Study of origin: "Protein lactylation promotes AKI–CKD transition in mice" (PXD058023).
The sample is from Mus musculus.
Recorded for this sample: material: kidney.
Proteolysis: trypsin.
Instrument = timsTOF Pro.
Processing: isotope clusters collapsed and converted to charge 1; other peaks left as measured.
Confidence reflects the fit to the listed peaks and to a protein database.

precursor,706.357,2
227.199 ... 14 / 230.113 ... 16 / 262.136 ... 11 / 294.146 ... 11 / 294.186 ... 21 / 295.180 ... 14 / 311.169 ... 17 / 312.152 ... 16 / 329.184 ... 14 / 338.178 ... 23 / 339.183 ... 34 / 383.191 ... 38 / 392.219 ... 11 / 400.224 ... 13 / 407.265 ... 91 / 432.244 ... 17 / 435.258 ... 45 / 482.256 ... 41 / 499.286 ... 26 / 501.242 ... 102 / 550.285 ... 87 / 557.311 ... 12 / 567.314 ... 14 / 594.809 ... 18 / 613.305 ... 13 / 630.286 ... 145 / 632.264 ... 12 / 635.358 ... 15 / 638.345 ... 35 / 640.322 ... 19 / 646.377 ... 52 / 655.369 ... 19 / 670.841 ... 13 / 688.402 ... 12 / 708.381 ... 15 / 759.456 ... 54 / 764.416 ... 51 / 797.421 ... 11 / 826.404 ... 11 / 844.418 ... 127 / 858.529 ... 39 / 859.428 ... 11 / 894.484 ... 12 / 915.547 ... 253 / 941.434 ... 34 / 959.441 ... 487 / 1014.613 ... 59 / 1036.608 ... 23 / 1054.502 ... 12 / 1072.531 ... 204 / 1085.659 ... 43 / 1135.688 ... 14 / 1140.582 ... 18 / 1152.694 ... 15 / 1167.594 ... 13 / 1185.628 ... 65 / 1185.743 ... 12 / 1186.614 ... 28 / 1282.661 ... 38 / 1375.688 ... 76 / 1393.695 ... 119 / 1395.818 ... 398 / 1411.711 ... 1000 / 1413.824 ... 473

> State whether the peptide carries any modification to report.
Yes, this peptide carries hydroxyisobutyrylation on K6.

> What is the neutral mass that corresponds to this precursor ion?
Evaluating 2 × (m/z − 1.00728) gives 1410.699 Da.

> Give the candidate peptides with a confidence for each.
1. EPLIDK[hydroxyisobutyryl]EYYR 90%

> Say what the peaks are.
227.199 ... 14 unassigned / 230.113 ... 16 unassigned / 262.136 ... 11 unassigned / 294.146 ... 11 unassigned / 294.186 ... 21 unassigned / 295.180 ... 14 unassigned / 311.169 ... 17 unassigned / 312.152 ... 16 unassigned / 329.184 ... 14 unassigned / 338.178 ... 23 y2 / 339.183 ... 34 unassigned / 383.191 ... 38 unassigned / 392.219 ... 11 unassigned / 400.224 ... 13 unassigned / 407.265 ... 91 unassigned / 432.244 ... 17 unassigned / 435.258 ... 45 b4-H2O / 482.256 ... 41 unassigned / 499.286 ... 26 unassigned / 501.242 ... 102 y3 / 550.285 ... 87 b5-H2O / 557.311 ... 12 unassigned / 567.314 ... 14 unassigned / 594.809 ... 18 unassigned / 613.305 ... 13 unassigned / 630.286 ... 145 y4 / 632.264 ... 12 unassigned / 635.358 ... 15 unassigned / 638.345 ... 35 unassigned / 640.322 ... 19 unassigned / 646.377 ... 52 unassigned / 655.369 ... 19 unassigned / 670.841 ... 13 unassigned / 688.402 ... 12 unassigned / 708.381 ... 15 unassigned / 759.456 ... 54 unassigned / 764.416 ... 51 b6-H2O / 797.421 ... 11 unassigned / 826.404 ... 11 y5-H2O / 844.418 ... 127 y5 / 858.529 ... 39 unassigned / 859.428 ... 11 unassigned / 894.484 ... 12 unassigned / 915.547 ... 253 unassigned / 941.434 ... 34 y6-H2O / 959.441 ... 487 y6 / 1014.613 ... 59 unassigned / 1036.608 ... 23 unassigned / 1054.502 ... 12 y7-H2O / 1072.531 ... 204 y7 / 1085.659 ... 43 unassigned / 1135.688 ... 14 unassigned / 1140.582 ... 18 unassigned / 1152.694 ... 15 unassigned / 1167.594 ... 13 y8-H2O / 1185.628 ... 65 unassigned / 1185.743 ... 12 unassigned / 1186.614 ... 28 unassigned / 1282.661 ... 38 y9 / 1375.688 ... 76 unassigned / 1393.695 ... 119 unassigned / 1395.818 ... 398 unassigned / 1411.711 ... 1000 p / 1413.824 ... 473 unassigned